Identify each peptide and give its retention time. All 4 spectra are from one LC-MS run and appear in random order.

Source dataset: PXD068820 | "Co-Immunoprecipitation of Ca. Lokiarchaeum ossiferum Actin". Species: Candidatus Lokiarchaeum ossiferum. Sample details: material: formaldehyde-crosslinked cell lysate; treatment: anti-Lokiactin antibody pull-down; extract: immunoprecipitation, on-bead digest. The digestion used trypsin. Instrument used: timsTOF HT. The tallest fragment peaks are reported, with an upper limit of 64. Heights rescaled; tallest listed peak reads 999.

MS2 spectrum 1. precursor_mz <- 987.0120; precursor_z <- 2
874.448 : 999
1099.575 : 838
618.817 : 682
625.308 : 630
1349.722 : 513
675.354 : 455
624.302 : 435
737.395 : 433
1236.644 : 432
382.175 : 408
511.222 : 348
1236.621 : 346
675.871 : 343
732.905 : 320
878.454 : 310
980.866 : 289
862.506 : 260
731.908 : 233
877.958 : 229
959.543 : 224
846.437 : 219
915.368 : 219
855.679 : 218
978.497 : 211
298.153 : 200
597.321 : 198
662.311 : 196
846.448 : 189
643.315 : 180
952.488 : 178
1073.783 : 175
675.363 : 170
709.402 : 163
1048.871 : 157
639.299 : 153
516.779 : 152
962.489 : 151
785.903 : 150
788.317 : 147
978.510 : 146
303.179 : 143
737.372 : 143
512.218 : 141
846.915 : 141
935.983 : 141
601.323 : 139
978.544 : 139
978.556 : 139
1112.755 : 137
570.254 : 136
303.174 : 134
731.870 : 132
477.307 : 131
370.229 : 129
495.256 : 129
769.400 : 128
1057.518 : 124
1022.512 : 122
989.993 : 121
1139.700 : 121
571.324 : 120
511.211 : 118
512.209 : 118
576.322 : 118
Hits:
  AFYEILHLPNLTEEQR | confident, 98%
Annotation:
| m/z | ion |
|---|---|
| 303.179 | y2 |
| 382.175 | b3 |
| 511.222 | b4 |
| 618.817 | y10++ |
| 624.302 | b5 |
| 662.311 | y5 |
| 675.363 | y11++ |
| 731.908 | y12++ |
| 737.395 | b6 |
| 846.448 | a7 |
| 874.448 | b7 |
| 877.958 | y14++ |
| 878.454 | y14++ 13C |
| 978.497 | precursor-NH3++ |
| 1099.575 | y9 |
| 1236.644 | y10 |
| 1349.722 | y11 |
Recorded at 56.6 min

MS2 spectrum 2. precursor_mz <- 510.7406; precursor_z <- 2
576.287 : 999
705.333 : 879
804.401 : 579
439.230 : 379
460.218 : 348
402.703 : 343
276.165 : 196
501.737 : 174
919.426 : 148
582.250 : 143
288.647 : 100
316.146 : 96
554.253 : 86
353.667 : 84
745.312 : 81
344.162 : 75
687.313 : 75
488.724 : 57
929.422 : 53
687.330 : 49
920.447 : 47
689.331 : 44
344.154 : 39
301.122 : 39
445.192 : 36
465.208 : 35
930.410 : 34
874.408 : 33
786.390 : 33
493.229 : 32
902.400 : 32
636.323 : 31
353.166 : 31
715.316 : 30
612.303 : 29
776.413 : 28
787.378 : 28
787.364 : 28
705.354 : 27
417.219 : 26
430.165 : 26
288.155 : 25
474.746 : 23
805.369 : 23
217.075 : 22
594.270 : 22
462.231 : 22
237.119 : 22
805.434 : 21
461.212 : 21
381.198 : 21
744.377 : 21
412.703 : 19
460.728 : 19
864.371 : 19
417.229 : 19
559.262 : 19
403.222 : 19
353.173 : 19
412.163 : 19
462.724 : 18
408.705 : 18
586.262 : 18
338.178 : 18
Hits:
  TDVEHYTR | confident, 99%
Annotation:
| m/z | ion |
|---|---|
| 276.165 | y2 |
| 288.155 | a3 |
| 288.647 | y4++ |
| 316.146 | b3 |
| 344.162 | y5-H2O++ |
| 353.173 | y5++ |
| 402.703 | y6++ |
| 439.230 | y3 |
| 445.192 | b4 |
| 460.218 | y7++ |
| 501.737 | precursor-H2O++ |
| 554.253 | a5 |
| 559.262 | y4-NH3 |
| 576.287 | y4 |
| 582.250 | b5 |
| 687.313 | y5-H2O |
| 705.333 | y5 |
| 745.312 | b6 |
| 786.390 | y6-H2O |
| 787.378 | y6-NH3 |
| 804.401 | y6 |
| 902.400 | y7-NH3 |
| 919.426 | y7 |
Recorded at 16.3 min

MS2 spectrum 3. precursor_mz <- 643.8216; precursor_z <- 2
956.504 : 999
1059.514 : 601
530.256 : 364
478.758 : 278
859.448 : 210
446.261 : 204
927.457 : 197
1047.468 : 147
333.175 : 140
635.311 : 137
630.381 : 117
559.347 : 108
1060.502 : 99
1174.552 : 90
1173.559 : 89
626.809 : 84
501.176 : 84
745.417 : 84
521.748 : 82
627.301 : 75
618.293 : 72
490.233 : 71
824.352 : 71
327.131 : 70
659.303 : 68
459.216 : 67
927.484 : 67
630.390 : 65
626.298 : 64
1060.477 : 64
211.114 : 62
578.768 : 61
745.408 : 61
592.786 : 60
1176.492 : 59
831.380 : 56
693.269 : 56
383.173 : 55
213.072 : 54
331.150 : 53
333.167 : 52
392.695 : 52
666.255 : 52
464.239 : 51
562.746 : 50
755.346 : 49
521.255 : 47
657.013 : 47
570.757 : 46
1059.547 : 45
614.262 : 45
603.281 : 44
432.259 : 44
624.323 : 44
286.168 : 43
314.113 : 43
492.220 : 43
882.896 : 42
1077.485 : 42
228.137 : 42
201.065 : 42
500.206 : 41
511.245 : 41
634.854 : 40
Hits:
  LNCPNDAILGEK | confident, 99%
Annotation:
| m/z | ion |
|---|---|
| 228.137 | b2 |
| 314.113 | b3-NH3 |
| 327.131 | internal PND |
| 331.150 | b3 |
| 333.175 | y3 |
| 446.261 | y4 |
| 478.758 | y9++ |
| 521.255 | y10-H2O++ |
| 521.748 | y10-NH3++ |
| 530.256 | y10++ |
| 559.347 | y5 |
| 578.768 | y11-NH3++ |
| 630.381 | y6 |
| 635.311 | precursor-NH3++ |
| 745.408 | y7 |
| 824.352 | b8-NH3 |
| 859.448 | y8 |
| 956.504 | y9 |
| 1059.514 | y10 |
| 1173.559 | y11 |
Recorded at 36.9 min

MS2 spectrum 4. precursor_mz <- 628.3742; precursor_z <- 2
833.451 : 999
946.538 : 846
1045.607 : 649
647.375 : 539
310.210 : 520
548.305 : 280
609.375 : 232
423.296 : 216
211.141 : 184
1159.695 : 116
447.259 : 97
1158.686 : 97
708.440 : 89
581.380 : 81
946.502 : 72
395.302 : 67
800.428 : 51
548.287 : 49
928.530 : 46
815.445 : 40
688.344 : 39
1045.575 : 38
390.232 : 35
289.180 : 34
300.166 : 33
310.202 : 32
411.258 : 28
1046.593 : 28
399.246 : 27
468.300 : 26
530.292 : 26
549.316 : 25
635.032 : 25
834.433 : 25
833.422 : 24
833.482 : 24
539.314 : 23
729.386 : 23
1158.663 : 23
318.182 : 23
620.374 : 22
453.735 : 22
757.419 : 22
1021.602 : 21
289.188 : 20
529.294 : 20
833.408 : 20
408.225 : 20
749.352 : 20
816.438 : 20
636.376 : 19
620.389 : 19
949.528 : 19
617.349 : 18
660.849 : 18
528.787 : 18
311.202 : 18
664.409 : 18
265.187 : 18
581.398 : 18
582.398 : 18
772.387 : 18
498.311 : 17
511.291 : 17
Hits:
  PLVIWVTGTAAK | confident, 99%
Annotation:
| m/z | ion |
|---|---|
| 211.141 | b2 |
| 289.188 | y3 |
| 310.210 | b3 |
| 390.232 | y4 |
| 395.302 | a4 |
| 408.225 | y8-H2O++ |
| 423.296 | b4 |
| 447.259 | y5 |
| 498.311 | internal VIWV |
| 530.292 | y6-H2O |
| 548.305 | y6 |
| 581.380 | a5 |
| 609.375 | b5 |
| 647.375 | y7 |
| 708.440 | b6 |
| 815.445 | y8-H2O |
| 816.438 | y8-NH3 |
| 833.451 | y8 |
| 928.530 | y9-H2O |
| 946.538 | y9 |
| 1045.607 | y10 |
| 1158.686 | y11 |
| 1159.695 | y11 13C |
Recorded at 50.2 min